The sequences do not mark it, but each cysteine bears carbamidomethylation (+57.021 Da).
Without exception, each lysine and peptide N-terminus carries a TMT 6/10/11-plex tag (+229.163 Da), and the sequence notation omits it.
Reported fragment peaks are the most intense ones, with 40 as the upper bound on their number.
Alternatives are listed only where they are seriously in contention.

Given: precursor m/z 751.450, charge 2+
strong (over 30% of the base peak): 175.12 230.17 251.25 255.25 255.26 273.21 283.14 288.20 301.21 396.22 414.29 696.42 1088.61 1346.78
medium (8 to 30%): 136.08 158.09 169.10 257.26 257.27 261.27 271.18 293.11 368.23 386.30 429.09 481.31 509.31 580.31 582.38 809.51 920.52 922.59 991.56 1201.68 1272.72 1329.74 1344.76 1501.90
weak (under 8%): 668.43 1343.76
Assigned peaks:
175.12: y1
288.20: y2
580.31: y4
920.52: y7
991.56: y8
1088.61: y9
301.21: b1
414.29: b2
582.38: b4
696.42: b5
809.51: b6
922.59: b7
158.09: y1-NH3
271.18: y2-NH3
273.21: a1
386.30: a2
668.43: a5
1501.90: parent
169.10: internal PA
283.14: internal PAN
293.11: internal YE
396.22: internal LPAN
509.31: internal PANLL
136.08: Y immonium
230.17: intact tag
Hits: {"ALPANLLYEIR": "99%"}
Mods: only the fixed ones | Molecular formula: C67[13C]4H117N16[15N]O18 | Calculated monoisotopic mass: 1500.8867 Da | Explained intensity: 64%

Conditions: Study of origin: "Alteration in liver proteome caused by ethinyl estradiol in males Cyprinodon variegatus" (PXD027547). Biological source: Cyprinodon variegatus. Experimental condition: run type: fraction series; material: liver; sex: male; TMT mix: 5 ethinyl estradiol 100 ng/L pools and 5 solvent control (DMSO) pools; time: 7 days exposure. Digest: trypsin. Tandem mass spectra were obtained on LTQ Orbitrap Elite.